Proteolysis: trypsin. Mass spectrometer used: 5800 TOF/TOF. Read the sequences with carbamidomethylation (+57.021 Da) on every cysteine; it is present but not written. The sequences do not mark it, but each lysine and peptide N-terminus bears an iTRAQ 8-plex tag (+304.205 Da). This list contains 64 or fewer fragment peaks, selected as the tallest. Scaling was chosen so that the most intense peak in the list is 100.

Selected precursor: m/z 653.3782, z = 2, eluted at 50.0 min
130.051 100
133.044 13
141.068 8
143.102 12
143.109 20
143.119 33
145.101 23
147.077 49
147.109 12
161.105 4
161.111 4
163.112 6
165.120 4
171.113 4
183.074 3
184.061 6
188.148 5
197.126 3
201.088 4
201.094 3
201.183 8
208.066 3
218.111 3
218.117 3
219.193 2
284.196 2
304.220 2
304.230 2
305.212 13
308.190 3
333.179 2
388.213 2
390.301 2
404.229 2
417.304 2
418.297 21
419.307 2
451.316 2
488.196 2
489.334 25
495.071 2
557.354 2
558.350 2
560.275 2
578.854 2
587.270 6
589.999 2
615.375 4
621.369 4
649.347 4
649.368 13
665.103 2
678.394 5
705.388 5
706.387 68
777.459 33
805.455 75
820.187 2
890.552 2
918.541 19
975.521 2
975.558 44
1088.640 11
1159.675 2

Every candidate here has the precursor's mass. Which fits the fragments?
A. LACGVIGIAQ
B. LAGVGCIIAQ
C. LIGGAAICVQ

The answer is A. Matches among the b and y ions: 12 for A, 7 for B and 3 for C.

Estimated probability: 99%
Annotated peaks:
- 147.08: y1+
- 218.11: y2+
- 388.21: y4+
- 418.30: b1+
- 489.33: b2+
- 649.37: b3+
- 706.39: b4+
- 805.46: b5+
- 918.54: b6+
- 975.56: b7+
- 1088.64: b8+
- 1159.68: b9+
- 130.05: y1-NH3+
- 201.09: y2-NH3+
- 390.30: a1+
- 621.37: a3+
- 678.39: a4+
- 777.46: a5+
- 143.12: int. IG-CO
- 171.11: int. IG
- 284.20: int. IGI
- 133.04: imm(C(cam))
- 305.21: tag ion